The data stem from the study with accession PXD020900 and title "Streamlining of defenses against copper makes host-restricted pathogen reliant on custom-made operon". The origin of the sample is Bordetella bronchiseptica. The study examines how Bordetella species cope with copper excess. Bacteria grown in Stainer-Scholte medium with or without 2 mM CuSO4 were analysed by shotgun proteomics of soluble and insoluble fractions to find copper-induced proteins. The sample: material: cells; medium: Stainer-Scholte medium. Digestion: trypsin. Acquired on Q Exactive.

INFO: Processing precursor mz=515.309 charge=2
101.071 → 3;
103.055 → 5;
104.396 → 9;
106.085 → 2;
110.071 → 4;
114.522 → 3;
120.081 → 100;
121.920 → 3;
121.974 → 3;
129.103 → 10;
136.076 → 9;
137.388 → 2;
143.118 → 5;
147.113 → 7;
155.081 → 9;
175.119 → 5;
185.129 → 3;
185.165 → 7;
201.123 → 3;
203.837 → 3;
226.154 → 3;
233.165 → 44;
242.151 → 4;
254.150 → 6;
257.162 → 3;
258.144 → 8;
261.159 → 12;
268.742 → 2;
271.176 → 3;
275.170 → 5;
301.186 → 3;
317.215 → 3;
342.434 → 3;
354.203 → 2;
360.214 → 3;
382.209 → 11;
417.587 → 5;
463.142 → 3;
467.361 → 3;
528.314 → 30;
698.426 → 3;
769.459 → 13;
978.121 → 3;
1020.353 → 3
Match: FLAGLPGVQK
Reliability: confident, 99%
Elemental formula: C49H80N12O12 | Monoisotopic mass: 1028.6019 Da | Explained intensity: 73% | Bonds covered: 5 of 9 | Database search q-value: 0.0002 | Source protein: PF12447 family protein (L490_4310, A0ABR4RJ94) | Protein positions: 377-386 | Neutral mass: 1028.603 Da
Interpreted peaks: 101.071 immonium Q, 120.081 immonium F, 129.103 y1-18, 147.113 y1, 155.081 int PG, 185.129 int LA, 233.165 a2, 242.151 int LAG, 254.150 int PGV, 257.162 y2-18, 258.144 y2-17, 261.159 b2, 275.170 y2, 382.209 int PGVQ, 528.314 y5, 698.426 y7, 769.459 y8